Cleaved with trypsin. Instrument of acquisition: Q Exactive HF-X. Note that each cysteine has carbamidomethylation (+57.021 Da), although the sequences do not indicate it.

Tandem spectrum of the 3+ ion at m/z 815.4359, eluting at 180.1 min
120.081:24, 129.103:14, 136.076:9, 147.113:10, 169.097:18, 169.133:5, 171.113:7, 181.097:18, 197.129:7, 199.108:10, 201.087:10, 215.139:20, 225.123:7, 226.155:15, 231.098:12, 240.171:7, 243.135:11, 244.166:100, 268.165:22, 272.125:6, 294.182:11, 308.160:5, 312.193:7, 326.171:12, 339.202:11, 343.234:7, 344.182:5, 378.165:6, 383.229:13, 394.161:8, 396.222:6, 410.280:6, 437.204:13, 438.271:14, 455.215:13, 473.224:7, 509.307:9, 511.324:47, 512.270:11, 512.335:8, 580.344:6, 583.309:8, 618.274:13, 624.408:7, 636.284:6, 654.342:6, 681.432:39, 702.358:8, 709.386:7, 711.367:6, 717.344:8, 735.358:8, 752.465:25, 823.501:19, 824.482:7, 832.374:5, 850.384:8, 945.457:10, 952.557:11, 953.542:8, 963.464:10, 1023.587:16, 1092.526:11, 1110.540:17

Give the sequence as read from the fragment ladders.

The neutral mass of the precursor (m/z 815.4359, 3+) is 2443.286 Da.

The y ladder begins at 19.018 (water plus a proton) and is read from the C-terminus:
y1 147.113: +128.095 = K
y2 244.166: +97.053 = P
y3 343.234: +99.068 = V
y5 511.324: +168.090 = tentatively A + P, order unknown
y6 624.408: +113.084 = L/I
y7 681.432: +57.024 = G
y8 752.465: +71.033 = A
y9 823.501: +71.036 = A
y10 952.557: +129.056 = E
y11 1023.587: +71.030 = A
MH+ - last y ion: 1420.71 = a gap (residues unknown)

b series, reading in from the N-terminus, initial value a proton (1.007):
b2 243.135: +242.128 = tentatively E + L/I, or K + N, order unknown
b3 344.182: +101.047 = T
b4 473.224: +129.042 = E
b5 636.284: +163.060 = Y
b6 735.358: +99.074 = V
b7 850.384: +115.026 = D
b8 963.464: +113.080 = L/I
b9 1110.540: +147.076 = F

Given the precursor mass, the b ion at 1110.540 and the y ion at 1023.587 break bonds that are 311.17 apart: a gap (residues unknown)

Partial sequence: [gap 242.128]TEYVDLF[gap 311.17]AEAAGL[gap 168.090]VPK. Mass does not tell L from I, so L stands for either.

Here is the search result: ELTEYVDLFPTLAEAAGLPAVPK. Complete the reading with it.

EL weighs 242.127, for the gap of 242.128.
PTL weighs 311.185, for the gap of 311.17.
PA weighs 168.090, for the gap of 168.090.
The peptide's calculated mass is 2443.289 Da.

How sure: 99%
Fragment matches: 147.11 = y1, 244.17 = y2, 343.23 = y3, 511.32 = y5, 624.41 = y6, 681.43 = y7, 752.47 = y8, 823.50 = y9, 952.56 = y10, 1023.59 = y11, 243.14 = b2, 344.18 = b3, 473.22 = b4, 636.28 = b5, 735.36 = b6, 850.38 = b7, 963.46 = b8, 1110.54 = b9, 129.10 = y1-18, 226.16 = y2-18, 225.12 = b2-18, 326.17 = b3-18, 455.22 = b4-18, 618.27 = b5-18, 717.34 = b6-18, 832.37 = b7-18, 945.46 = b8-18, 1092.53 = b9-18, 215.14 = a2, 169.10 = internal PA, 169.13 = internal VP-28, 171.11 = internal GL, 181.10 = internal PT-18, 197.13 = internal VP, 199.11 = internal PT, 201.09 = internal AE, 231.10 = internal TE, 268.17 = internal GLP, 272.13 = internal AEA, 294.18 = internal PTL-18, 312.19 = internal PTL, 339.20 = internal AGLP, 378.17 = internal YVD, 383.23 = internal PTLA, 394.16 = internal TEY, 512.27 = internal PTLAE, 583.31 = internal PTLAEA, 120.08 = Imm-F, 136.08 = Imm-Y